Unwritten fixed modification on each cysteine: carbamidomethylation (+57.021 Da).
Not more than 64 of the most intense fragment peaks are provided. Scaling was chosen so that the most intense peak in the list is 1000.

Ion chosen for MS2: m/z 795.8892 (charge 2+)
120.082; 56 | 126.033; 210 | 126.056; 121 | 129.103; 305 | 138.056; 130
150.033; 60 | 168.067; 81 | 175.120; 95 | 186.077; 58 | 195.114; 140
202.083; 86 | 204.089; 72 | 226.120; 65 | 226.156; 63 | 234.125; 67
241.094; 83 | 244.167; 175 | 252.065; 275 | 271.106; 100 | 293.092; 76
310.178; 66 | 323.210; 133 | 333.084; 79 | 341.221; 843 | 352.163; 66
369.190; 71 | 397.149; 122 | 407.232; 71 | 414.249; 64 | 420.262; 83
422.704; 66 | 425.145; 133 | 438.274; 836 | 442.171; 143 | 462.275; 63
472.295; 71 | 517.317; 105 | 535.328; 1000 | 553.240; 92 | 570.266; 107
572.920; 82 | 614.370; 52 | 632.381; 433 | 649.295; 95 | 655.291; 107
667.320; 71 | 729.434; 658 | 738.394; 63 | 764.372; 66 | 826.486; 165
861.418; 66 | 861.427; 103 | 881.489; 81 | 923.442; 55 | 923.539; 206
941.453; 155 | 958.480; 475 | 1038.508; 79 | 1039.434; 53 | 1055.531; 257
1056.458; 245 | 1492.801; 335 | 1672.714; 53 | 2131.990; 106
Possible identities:
1) SNS[+79.9663]GNKPPPPPPPPK [95%]
Calculated monoisotopic mass: 1589.7603 Da | Share of listed intensity explained: 64% | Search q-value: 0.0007 | Order not shown by the fragments: S1-N2, S3-K6, P14-K15
Labelled peaks: {"y(1)-H2O": 129.103, "int. PP": 195.114, "b(2)": 202.083, "y(2)-H2O": 226.156, "y(2)": 244.167, "b(3)-H3PO4": 271.106, "y(3)-H2O": 323.210, "y(3)": 341.221, "y(4)-H2O": 420.262, "y(4)": 438.274, "b(5)-H3PO4": 442.171, "y(9)^2": 462.275, "y(5)": 535.328, "b(6)-H3PO4": 570.266, "y(6)": 632.381, "b(7)-H3PO4": 667.320, "y(7)": 729.434, "b(8)-H3PO4": 764.372, "y(8)": 826.486, "b(9)-H3PO4": 861.427, "y(9)": 923.539, "b(10)-H3PO4": 958.480, "b(10)-NH3": 1039.434, "b(11)-H3PO4": 1055.531, "b(10)": 1056.458}

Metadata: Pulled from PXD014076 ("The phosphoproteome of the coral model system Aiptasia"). Organism(s): Exaiptasia diaphana. Urea lysis, FASP trypsin/Lys-C digestion, high pH reversed-phase fractionation, TiO2 phosphopeptide enrichment, nanoLC on C18 with Q Exactive HF (DDA) or Orbitrap Fusion Lumos (DIA). The proteins were cleaved with trypsin. Note that fragments of known charge are reported as if singly charged.